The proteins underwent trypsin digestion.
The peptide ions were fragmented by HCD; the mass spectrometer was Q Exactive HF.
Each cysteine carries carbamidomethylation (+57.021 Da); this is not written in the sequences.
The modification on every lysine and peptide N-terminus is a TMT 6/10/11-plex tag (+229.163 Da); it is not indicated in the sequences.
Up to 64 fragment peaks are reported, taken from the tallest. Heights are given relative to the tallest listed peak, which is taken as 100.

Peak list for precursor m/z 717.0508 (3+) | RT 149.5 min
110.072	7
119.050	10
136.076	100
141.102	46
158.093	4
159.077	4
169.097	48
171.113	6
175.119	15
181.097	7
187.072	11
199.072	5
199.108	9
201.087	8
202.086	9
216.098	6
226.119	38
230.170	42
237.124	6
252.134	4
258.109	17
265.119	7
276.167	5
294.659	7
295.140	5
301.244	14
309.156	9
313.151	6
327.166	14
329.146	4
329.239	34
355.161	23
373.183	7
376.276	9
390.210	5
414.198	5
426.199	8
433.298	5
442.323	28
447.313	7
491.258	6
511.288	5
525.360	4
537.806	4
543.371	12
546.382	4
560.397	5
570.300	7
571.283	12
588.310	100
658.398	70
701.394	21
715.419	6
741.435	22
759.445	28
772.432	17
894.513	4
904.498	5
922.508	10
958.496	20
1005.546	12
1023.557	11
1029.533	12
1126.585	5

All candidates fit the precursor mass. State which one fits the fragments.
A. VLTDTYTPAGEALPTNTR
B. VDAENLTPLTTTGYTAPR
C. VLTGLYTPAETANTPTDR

The answer is A.

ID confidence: almost certain, 99%
Identified fragments: 588.310 (y5) | 136.076 (imm Y) | 658.398 (b4) | 169.097 (PA internal) | 141.102 (PA-CO internal) | 230.170 (tag ion) | 226.119 (PAG internal) | 329.239 (b1) | 759.445 (b5) | 442.323 (b2) | 355.161 (PAGE internal) | 741.435 (b5-H2O) | 701.394 (y6) | 958.496 (y9) | 772.432 (y7) | 258.109 (AGE internal) | 175.119 (y1) | 327.166 (TPAG internal) | 301.244 (a1) | 571.283 (y5-NH3) | 1005.546 (b7-H2O) | 543.371 (b3) | 1029.533 (y10) | 1023.557 (b7) | 187.072 (GE internal) | 922.508 (b6) | 199.108 (TP internal) | 426.199 (PAGEA internal) | 201.087 (EA internal) | 265.119 (TY internal) | 294.659 (y5^2) | 181.097 (TP-H2O internal) | 570.300 (y5-H2O) | 373.183 (y3-NH3) | 491.258 (y4) | 171.113 (TP-CO internal) | 313.151 (PTN internal) | 237.124 (TY-CO internal) | 216.098 (TN internal) | 276.167 (y2) | 295.140 (PTN-H2O internal) | 414.198 (PTNT internal) | 1126.585 (y11) | 390.210 (y3) | 904.498 (b6-H2O) | 158.093 (y1-NH3) | 329.146 (AGEA internal) | 525.360 (b3-H2O) | 159.077 (GE-CO internal) | 894.513 (a6)